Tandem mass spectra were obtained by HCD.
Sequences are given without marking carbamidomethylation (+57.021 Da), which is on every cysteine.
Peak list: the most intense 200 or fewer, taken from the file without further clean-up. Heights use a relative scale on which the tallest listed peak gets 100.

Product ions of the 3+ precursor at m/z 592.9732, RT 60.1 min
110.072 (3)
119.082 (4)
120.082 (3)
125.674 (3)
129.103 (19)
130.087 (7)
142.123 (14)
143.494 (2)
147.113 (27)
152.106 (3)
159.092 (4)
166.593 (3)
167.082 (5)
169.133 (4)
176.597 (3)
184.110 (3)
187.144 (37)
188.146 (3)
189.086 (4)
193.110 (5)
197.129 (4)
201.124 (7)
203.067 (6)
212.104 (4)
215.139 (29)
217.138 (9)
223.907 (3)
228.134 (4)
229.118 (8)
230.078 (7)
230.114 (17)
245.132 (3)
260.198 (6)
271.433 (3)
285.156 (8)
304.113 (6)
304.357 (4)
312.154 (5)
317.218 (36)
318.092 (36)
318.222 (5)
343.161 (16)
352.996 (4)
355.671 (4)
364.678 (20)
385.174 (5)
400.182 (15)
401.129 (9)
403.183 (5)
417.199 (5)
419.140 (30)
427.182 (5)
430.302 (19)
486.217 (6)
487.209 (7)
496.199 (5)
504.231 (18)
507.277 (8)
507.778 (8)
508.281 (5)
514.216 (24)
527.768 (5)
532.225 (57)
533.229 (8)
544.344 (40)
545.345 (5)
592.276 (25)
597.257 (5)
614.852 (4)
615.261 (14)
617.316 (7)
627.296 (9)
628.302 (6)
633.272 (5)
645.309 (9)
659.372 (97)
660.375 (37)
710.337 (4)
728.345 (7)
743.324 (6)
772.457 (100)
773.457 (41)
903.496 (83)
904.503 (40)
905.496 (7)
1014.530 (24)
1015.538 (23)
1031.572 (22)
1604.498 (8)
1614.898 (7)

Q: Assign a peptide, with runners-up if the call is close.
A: ITSDDLTQMLDNLGLK, high

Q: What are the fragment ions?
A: 772.457 (y7); 659.372 (y6); 903.496 (y8); 532.225 (b5); 773.457 (y7 13C); 904.503 (y8 13C); 544.344 (y5); 660.375 (y6 13C); 187.144 (a2); 317.218 (y3); 318.092 (internal-SDD); 419.140 (internal-TSDD); 215.139 (b2); 147.113 (y1); 1014.530 (y9-NH3); 514.216 (b5-H2O); 1015.538 (y9-NH3 13C); 430.302 (y4); 129.103 (y1-H2O); 504.231 (a5); 230.114 (internal-TQ); 343.161 (internal-LDN); 400.182 (internal-DNLG); 645.309 (b6); 627.296 (b6-H2O); 217.138 (internal-ML-CO); 507.778 (y9-H2O 2+ 13C); 285.156 (internal-NLG); 533.229 (b5 13C); 229.118 (internal-DL); 507.277 (y9-H2O 2+); 728.345 (b7-H2O); 130.087 (y1-NH3); 201.124 (internal-DL-CO); 230.078 (internal-DN); 617.316 (a6); 628.302 (b6-H2O 13C); 304.113 (internal-TSD); 260.198 (y2); 203.067 (internal-SD); 508.281 (y9-H2O 2+ 13C2); 417.199 (b4); 545.345 (y5 13C); 318.222 (y3 13C); 228.134 (internal-NL); 197.129 (b2-H2O); 189.086 (internal-TS); 212.104 (internal-TQ-H2O); 245.132 (internal-ML); 188.146 (a2 13C)

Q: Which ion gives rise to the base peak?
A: The ion y7 accounts for m/z 772.457: the last 7 residues (LDNLGLK), charge 1+.

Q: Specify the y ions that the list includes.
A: y1, y2, y3, y4, y5, y6, y7 and y8.